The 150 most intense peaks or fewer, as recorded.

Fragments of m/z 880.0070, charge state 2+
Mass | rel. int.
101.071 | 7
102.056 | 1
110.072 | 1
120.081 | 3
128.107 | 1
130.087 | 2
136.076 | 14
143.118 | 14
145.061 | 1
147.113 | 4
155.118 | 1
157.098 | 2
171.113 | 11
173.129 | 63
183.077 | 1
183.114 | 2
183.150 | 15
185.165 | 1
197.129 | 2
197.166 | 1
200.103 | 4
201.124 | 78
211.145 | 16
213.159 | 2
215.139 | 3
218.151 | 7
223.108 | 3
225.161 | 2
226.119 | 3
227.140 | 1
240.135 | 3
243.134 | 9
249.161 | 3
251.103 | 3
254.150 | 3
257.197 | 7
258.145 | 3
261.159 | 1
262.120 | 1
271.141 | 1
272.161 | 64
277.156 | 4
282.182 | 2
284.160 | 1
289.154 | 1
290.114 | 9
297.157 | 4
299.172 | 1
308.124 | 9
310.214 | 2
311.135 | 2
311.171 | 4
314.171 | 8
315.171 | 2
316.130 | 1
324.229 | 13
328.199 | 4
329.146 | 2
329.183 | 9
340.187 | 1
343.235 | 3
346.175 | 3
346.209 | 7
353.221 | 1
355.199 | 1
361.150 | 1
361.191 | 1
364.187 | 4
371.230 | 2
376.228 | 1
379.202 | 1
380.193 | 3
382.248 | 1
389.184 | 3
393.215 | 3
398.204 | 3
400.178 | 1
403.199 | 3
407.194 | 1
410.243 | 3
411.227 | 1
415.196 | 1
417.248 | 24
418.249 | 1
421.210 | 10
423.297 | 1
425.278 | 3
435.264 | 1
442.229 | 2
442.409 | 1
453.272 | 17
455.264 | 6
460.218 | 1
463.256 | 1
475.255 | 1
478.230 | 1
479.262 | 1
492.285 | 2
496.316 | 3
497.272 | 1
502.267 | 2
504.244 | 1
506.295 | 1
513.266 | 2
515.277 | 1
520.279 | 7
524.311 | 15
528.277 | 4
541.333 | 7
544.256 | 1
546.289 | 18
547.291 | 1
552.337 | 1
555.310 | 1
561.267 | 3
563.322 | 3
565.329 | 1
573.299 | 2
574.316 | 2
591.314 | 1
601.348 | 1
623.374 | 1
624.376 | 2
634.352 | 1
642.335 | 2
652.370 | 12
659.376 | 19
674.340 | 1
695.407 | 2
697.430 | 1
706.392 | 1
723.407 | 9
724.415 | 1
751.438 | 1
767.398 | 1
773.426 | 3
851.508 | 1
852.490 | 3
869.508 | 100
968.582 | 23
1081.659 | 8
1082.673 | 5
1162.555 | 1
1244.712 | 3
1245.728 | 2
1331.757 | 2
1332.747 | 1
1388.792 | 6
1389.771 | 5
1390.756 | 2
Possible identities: {"TVAVGSYLVPILEAQAK": 0.99}
Chemical formula: C81H135N19O24
Precursor error: +3.8 ppm
Share of listed intensity explained: 82%
Backbone bonds with an ion: 14 of 16
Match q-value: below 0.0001
Neutral mass: 1757.999 Da
Order not shown by the fragments: T1-V2, P10-I11
Explained peaks:
ion	m/z
y1+	147.113
y2+	218.151
y3+	346.209
y4+	417.248
y5+	546.289
y6+	659.376
y8+	869.508
y8++	435.264
y9+	968.582
y10+	1081.659
y10++	541.333
y11+	1244.712
y12+	1331.757
y13+	1388.792
b2+	201.124
b3+	272.161
b4+	371.230
b6+	515.277
y1-NH3+	130.087
y3-H2O+	328.199
y3-NH3+	329.183
y5-H2O+	528.277
y8-H2O+	851.508
y8-NH3+	852.490
b2-H2O+	183.114
b3-H2O+	254.150
b4-H2O+	353.221
b5-H2O+	410.243
b6-H2O+	497.272
b8-H2O+	773.426
a2+	173.129
a4+	343.235
internal-VA-CO	143.118
internal-GS	145.061
internal-VG	157.098
internal-VA	171.113
internal-PI-CO	183.150
internal-LV-CO	185.165
internal-VP	197.129
internal-AQ	200.103
internal-PI	211.145
internal-LV	213.159
internal-LE-CO	215.139
internal-SY-CO	223.108
internal-LE	243.134
internal-YL-CO	249.161
internal-SY	251.103
internal-AQA	271.141
internal-YL	277.156
internal-GSY-H2O	290.114
internal-GSY	308.124
internal-LVP	310.214
internal-EAQ-H2O	311.135
internal-LEA	314.171
internal-PIL	324.229
internal-EAQ	329.146
internal-SYL-H2O	346.175
internal-SYL	364.187
internal-VGSY	407.194
internal-GSYL	421.210
internal-LVPI	423.297
internal-LEAQ	442.229
internal-PILE	453.272
internal-SYLV	463.256
internal-PILEA	524.311
internal-PILEAQ	652.370
immonium Q	101.071
immonium E	102.056
immonium Y	136.076
y4+ 13C	418.249
y5+ 13C	547.291

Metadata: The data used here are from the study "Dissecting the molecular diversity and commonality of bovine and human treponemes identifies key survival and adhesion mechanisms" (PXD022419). Sample conditions: material: cell pellet. The peptides result from digestion with trypsin. Data were collected on Q Exactive.